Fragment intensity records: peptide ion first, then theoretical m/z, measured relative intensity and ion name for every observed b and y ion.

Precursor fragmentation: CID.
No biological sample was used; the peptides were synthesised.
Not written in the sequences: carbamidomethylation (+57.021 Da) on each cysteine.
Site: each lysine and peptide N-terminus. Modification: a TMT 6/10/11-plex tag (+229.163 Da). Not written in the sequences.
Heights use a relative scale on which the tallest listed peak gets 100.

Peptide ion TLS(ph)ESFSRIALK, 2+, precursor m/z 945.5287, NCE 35
331.218 3 b1
376.276 32 y1
444.302 5 b2
458.811 4 y6++
489.360 9 y2
532.345 1 y7++
560.397 11 y3
575.861 4 y8++
609.292 1 b8++
611.300 2 b3
640.382 2 y9++
665.834 5 b9++
673.481 18 y4
701.352 23 b10++
723.881 7 y10++
740.343 7 b4
757.895 100 b11++
780.423 6 y11++
827.375 8 b5
829.582 23 y5
916.614 14 y6
974.443 4 b6
1061.475 3 b7
1063.682 4 y7
1150.715 14 y8
1217.577 7 b8
1279.757 12 y9
1330.661 6 b9
1401.698 3 b10
1446.755 1 y10
1514.782 10 b11

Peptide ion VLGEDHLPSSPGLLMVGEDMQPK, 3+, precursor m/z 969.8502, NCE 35
329.239 3 b1
376.276 19 y1
440.740 8 b6++
442.323 4 b2
473.328 71 y2
488.752 3 y6++
497.282 4 b7++
499.344 1 b3
517.263 1 y7++
545.808 5 b8++
566.797 2 y8++
589.324 2 b9++
601.387 5 y3
628.387 15 b4
632.840 5 b10++
681.367 1 b11++
688.859 9 y10++
709.878 8 b12++
732.428 26 y4
743.414 21 b5
745.401 3 y11++
766.420 36 b13++
773.912 3 y12++
822.962 76 b14++
847.455 17 y5
865.955 5 y14++
880.473 29 b6
888.482 67 b15++
938.016 52 b16++
957.997 26 y16++
976.497 6 y6
993.557 56 b7
1014.539 6 y17++
1031.048 20 b18++
1033.519 68 y7
1083.068 6 y18++
1088.562 37 b19++
1090.609 2 b8
1132.587 30 y8
1140.582 6 y19++
1154.082 31 b20++
1177.641 4 b9
1205.103 4 y20++
1218.111 100 b21++
1233.614 3 y21++
1263.627 30 y9
1264.673 31 b10
1266.637 8 b22++
1290.156 2 y22++
1376.712 11 y10
1418.748 2 b12
1489.796 2 y11
1546.817 1 y12
1643.870 8 y13
1644.916 6 b14
1914.987 3 y16

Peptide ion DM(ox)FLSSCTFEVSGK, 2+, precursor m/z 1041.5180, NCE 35
345.197 24 b1
376.276 26 y1
433.297 28 y2
492.233 13 b2
520.329 75 y3
619.398 55 y4
622.313 1 y9++
639.301 15 b3
722.371 1 y11++
748.440 32 y5
752.385 39 b4
795.905 2 y12++
839.417 26 b5
869.423 11 y13++
895.509 34 y6
926.449 9 b6
996.556 49 y7
1086.480 9 b7
1156.587 33 y8
1187.527 8 b8
1243.619 50 y9
1330.651 100 y10
1334.596 10 b9
1443.735 27 y11
1463.638 24 b10
1562.707 26 b11
1590.803 15 y12
1649.739 6 b12
1706.760 5 b13
1737.839 9 y13

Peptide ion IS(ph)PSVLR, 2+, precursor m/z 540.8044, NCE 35
175.119 6 y1
288.203 8 y2
343.254 7 b1
387.271 5 y3
474.303 4 y4
510.253 26 b2
571.356 100 y5
738.355 3 y6
793.406 2 b5
906.490 9 b6

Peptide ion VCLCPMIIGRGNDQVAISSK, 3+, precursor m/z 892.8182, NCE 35
329.239 5 b1
376.276 18 y1
463.308 5 y2
489.269 7 b2
538.811 4 y8++
550.340 12 y3
595.833 2 y9++
602.353 5 b3
624.343 4 y10++
663.424 7 y4
702.394 4 y11++
715.388 12 b10++
730.905 7 y12++
734.461 18 y5
743.898 5 b11++
762.384 12 b4
787.447 18 y13++
800.920 7 b12++
833.529 9 y6
843.989 12 y14++
858.433 100 b13++
859.437 27 b5
909.509 2 y15++
922.463 7 b14++
958.035 23 y16++
961.588 30 y7
971.997 7 b15++
990.477 7 b6
1007.515 11 b16++
1038.051 5 y17++
1064.057 5 b17++
1076.615 4 y8
1094.593 9 y18++
1103.561 7 b7
1107.573 5 b18++
1151.089 11 b19++
1174.608 21 y19++
1190.658 2 y9
1216.645 7 b8
1247.679 4 y10
1273.667 2 b9

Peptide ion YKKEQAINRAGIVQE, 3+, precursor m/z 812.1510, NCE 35
276.119 3 y2
375.187 3 y3
393.234 7 b1
545.293 7 y5
554.378 17 b3++
616.330 17 y6
618.900 93 b4++
664.352 7 y12++
682.929 57 b5++
718.447 47 b6++
750.491 17 b2
772.431 23 y7
774.990 30 b7++
832.011 17 b8++
842.981 10 y13++
886.474 23 y8
910.062 20 b9++
945.580 10 b10++
974.091 33 b11++
999.558 23 y9
1021.610 70 y14++
1030.633 73 b12++
1070.595 23 y10
1080.167 100 b13++
1107.749 3 b3
1144.196 23 b14++
1198.654 27 y11
1327.696 3 y12

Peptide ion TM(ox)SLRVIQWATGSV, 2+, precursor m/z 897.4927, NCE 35
331.218 5 b1
363.187 6 y4
434.225 5 y5
478.253 5 b2
523.815 3 b7++
558.812 2 y10++
565.285 5 b3
587.844 15 b8++
615.354 2 y11++
620.304 11 y6
658.870 3 y12++
678.369 4 b4
680.884 43 b9++
716.403 83 b10++
732.387 4 y13++
748.362 14 y7
766.926 89 b11++
795.437 60 b12++
834.471 16 b5
838.953 100 b13++
861.446 4 y8
933.539 5 b6
960.515 2 y9
1046.623 29 b7
1116.616 9 y10
1174.682 29 b8
1229.700 8 y11
1316.732 9 y12
1360.761 12 b9
1431.798 16 b10
1463.767 5 y13

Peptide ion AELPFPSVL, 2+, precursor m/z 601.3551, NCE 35
415.255 72 y4
543.334 14 b3
659.376 14 y6
787.455 100 b5
971.540 6 b7

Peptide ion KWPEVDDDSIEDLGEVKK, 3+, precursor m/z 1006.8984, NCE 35
367.270 3 y2++
376.276 26 y1
387.257 4 b2++
416.805 13 y3++
481.326 5 y4++
500.305 7 b4++
509.837 12 y5++
549.839 4 b5++
566.379 100 y6++
587.428 40 b1
607.353 21 b6++
623.892 22 y7++
664.866 29 b7++
688.414 9 y8++
722.380 41 b8++
733.534 27 y2
744.956 8 y9++
765.896 15 b9++
773.507 39 b2
788.472 83 y10++
822.438 6 b10++
832.602 27 y3
845.985 54 y11++
870.560 5 b3
886.959 16 b11++
903.498 60 y12++
944.472 85 b12++
961.012 11 y13++
961.645 22 y4
999.603 2 b4
1010.546 2 y14++
1018.666 37 y5
1029.525 11 b14++
1075.068 5 y15++
1094.047 11 b15++
1098.671 9 b5
1123.594 46 y16++
1131.750 32 y6
1143.581 7 b16++
1213.698 30 b6
1216.634 34 y17++
1246.777 17 y7
1322.210 15 b17++
1328.725 27 b7
1375.820 17 y8
1443.752 33 b8
1488.904 4 y9
1530.784 3 b9
1575.936 8 y10
1643.868 2 b10
1690.963 6 y11
1772.911 4 b11
1805.990 2 y12
1887.938 22 b12
1921.017 1 y13

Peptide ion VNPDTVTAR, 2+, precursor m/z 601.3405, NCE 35
175.119 3 y1
246.156 2 y2
329.239 19 b1
347.204 2 y3
443.282 27 b2
446.272 2 y4
540.334 2 b3
547.320 100 y5
655.361 88 b4
662.347 2 y6
756.409 10 b5
759.400 25 y7
855.477 13 b6
873.442 33 y8
956.525 7 b7
1027.562 8 b8

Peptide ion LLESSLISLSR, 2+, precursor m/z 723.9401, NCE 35
262.151 2 y2
288.179 2 y5++
343.254 63 b1
344.721 2 y6++
375.235 6 y3
431.753 1 y8++
456.338 42 b2
462.267 90 y4
496.275 2 y9++
552.817 3 y10++
575.351 14 y5
585.381 78 b3
672.413 28 b4
688.435 28 y6
759.445 32 b5
775.467 20 y7
862.499 88 y8
872.529 62 b6
985.613 49 b7
991.542 61 y9
1072.645 23 b8
1104.626 100 y10
1185.729 2 b9
1272.761 19 b10

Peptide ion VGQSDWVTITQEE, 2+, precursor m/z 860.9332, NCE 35
277.103 4 y2
329.239 1 b1
405.162 5 y3
506.209 46 y4
514.319 1 b3
601.351 2 b4
619.293 6 y5
716.378 4 b5
720.341 34 y6
819.409 7 y7
902.457 9 b6
1001.525 59 b7
1005.489 2 y8
1102.573 12 b8
1215.657 100 b9
1316.705 13 b10
1392.628 1 y12
1444.763 9 b11

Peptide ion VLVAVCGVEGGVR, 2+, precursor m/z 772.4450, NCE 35
329.239 54 b1
331.209 1 y3
388.230 43 y4
442.323 67 b2
517.273 8 y5
541.391 69 b3
612.428 59 b4
616.341 5 y6
673.363 24 y7
711.497 44 b5
833.393 44 y8
871.527 16 b6
928.549 14 b7
932.462 45 y9
1003.499 100 y10
1027.617 20 b8
1102.567 73 y11
1156.660 37 b9
1213.681 4 b10
1215.651 86 y12
1270.703 5 b11
1369.771 8 b12